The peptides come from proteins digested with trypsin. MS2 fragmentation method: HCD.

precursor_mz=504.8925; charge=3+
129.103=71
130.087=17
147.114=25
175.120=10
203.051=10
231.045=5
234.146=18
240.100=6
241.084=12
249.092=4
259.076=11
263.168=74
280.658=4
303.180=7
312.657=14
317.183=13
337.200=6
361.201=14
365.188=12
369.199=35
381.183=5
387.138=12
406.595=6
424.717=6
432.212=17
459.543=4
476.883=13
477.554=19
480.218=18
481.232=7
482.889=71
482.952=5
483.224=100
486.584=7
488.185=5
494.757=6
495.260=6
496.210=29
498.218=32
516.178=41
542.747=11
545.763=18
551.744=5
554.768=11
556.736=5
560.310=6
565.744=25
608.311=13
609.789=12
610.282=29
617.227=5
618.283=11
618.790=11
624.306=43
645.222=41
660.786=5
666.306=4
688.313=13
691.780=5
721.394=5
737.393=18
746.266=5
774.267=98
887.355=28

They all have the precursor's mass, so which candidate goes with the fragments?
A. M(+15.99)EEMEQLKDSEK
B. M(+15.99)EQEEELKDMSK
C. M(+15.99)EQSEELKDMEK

M(+15.99)EQEEELKDMSK, candidate B. The matched b and y ions number 2 for A, 9 for B and 3 for C.

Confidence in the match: probable, 90%
Close rivals: MEQEEELKDM(+15.99)SK (outside chance, 5%)
Assignments (first sequence): y(1)-H2O at 129.103 | y(1)-NH3 at 130.087 | y(1) at 147.114 | y(2) at 234.146 | a(2) at 249.092 | b(2)-H2O at 259.076 | y(6)^2+ at 361.201 | y(3) at 365.188 | b(3)-H2O at 387.138 | y(4) at 480.218 | b(4)-H2O at 516.178 | y(9)-H2O^2+ at 545.763 | y(9)^2+ at 554.768 | b(9)-H2O^2+ at 565.744 | y(5) at 608.311 | y(10)-H2O^2+ at 609.789 | y(10)-NH3^2+ at 610.282 | y(10)^2+ at 618.790 | b(5)-H2O at 645.222 | y(6) at 721.394 | b(6)-H2O at 774.267 | b(7)-H2O at 887.355